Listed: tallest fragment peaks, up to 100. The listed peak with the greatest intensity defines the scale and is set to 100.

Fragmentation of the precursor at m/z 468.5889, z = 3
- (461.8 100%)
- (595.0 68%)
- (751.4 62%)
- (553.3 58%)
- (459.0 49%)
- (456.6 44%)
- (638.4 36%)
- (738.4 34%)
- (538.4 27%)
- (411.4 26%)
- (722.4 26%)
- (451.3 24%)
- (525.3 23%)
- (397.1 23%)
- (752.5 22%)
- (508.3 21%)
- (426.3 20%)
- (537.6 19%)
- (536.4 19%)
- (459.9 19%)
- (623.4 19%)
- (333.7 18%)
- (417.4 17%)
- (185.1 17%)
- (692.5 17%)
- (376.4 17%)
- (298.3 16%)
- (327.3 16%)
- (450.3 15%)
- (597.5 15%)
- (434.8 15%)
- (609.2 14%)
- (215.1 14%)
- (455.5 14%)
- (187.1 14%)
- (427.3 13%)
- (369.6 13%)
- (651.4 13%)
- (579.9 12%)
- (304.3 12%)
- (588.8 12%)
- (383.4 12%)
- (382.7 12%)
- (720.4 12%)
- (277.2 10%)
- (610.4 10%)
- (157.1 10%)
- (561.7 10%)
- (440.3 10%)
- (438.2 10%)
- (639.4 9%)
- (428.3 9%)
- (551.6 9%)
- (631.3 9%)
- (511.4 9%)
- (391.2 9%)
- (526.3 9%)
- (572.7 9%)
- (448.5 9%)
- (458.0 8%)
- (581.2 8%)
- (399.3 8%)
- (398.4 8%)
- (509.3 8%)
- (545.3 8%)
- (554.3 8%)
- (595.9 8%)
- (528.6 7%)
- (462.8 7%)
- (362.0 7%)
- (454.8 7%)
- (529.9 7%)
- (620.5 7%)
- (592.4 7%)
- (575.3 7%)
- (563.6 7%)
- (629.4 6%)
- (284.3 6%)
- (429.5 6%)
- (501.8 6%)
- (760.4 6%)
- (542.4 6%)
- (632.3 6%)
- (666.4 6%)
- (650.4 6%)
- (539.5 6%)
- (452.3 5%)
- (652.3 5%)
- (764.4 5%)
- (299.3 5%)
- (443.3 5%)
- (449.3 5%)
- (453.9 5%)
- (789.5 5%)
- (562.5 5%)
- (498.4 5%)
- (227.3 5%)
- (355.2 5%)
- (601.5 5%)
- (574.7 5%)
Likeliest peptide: RVAPEIDSFELK - 0.99
Precursor error: -0.5 ppm; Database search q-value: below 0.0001; Residues whose order the peaks leave open: R1-A3, P4-E5, E10-L11
Peaks accounted for: {"b5": 553.3, "y6": 738.4, "b9^2": 508.3, "y4": 536.4, "y5": 623.4, "b6^2": 333.7, "b3": 327.3, "b8^2": 434.8, "b5^2": 277.2, "b7^2": 391.2, "b5+i": 554.3, "b11^2": 629.4, "b6": 666.4}

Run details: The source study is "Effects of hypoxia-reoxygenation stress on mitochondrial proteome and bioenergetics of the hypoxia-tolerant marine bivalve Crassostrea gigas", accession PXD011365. Sample origin: Magallana gigas. Sample conditions: material: gill mitochondria; extract: phosphoprotein-enriched mitochondrial proteins. Proteins were subjected to digestion with trypsin. Fragment m/z values are accurate only to about 0.5.